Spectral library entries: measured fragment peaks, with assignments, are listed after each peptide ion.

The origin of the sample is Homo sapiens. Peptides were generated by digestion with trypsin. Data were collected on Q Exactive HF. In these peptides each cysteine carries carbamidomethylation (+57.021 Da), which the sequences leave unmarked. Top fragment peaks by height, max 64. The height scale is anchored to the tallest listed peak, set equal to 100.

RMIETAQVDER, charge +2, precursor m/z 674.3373
picco 147.112 int. 6
picco 155.081 int. 6
picco 157.108 int. 6 (y1-H2O)
picco 158.092 int. 4 (y1-NH3)
picco 159.091 int. 18
picco 159.112 int. 14
picco 161.074 int. 4
picco 172.108 int. 4
picco 173.055 int. 5
picco 175.119 int. 29 (y1)
picco 187.107 int. 4
picco 187.143 int. 7
picco 212.102 int. 5
picco 226.118 int. 5
picco 232.139 int. 4
picco 244.129 int. 4
picco 248.159 int. 2
picco 256.128 int. 3
picco 261.155 int. 19
picco 269.123 int. 4
picco 287.133 int. 5 (y2-NH3)
picco 288.202 int. 3
picco 295.139 int. 5
picco 301.128 int. 6
picco 302.112 int. 3
picco 304.161 int. 100 (y2)
picco 313.149 int. 2
picco 404.196 int. 13
picco 415.196 int. 5
picco 424.231 int. 4
picco 425.212 int. 4
picco 430.206 int. 6
picco 447.234 int. 23
picco 475.230 int. 4
picco 483.201 int. 10
picco 488.254 int. 3
picco 546.243 int. 8
picco 551.790 int. 5
picco 562.258 int. 6
picco 580.297 int. 5
picco 652.317 int. 8
picco 657.288 int. 5
picco 665.320 int. 9
picco 665.824 int. 13 (parent-NH3^2)
picco 688.337 int. 8
picco 691.345 int. 7
picco 787.409 int. 4
picco 791.410 int. 6
picco 804.362 int. 8
picco 816.409 int. 9
picco 818.399 int. 4 (y7)
picco 830.427 int. 32
picco 847.453 int. 12
picco 912.421 int. 5
picco 934.505 int. 9
picco 972.513 int. 7
picco 1027.491 int. 10 (b9-NH3)
picco 1044.512 int. 69 (b9)
picco 1046.504 int. 5
picco 1060.514 int. 5 (y9)
picco 1145.542 int. 3
picco 1173.553 int. 8 (b10)
picco 1191.561 int. 13 (y10)
picco 1192.542 int. 4
Confidence: very strong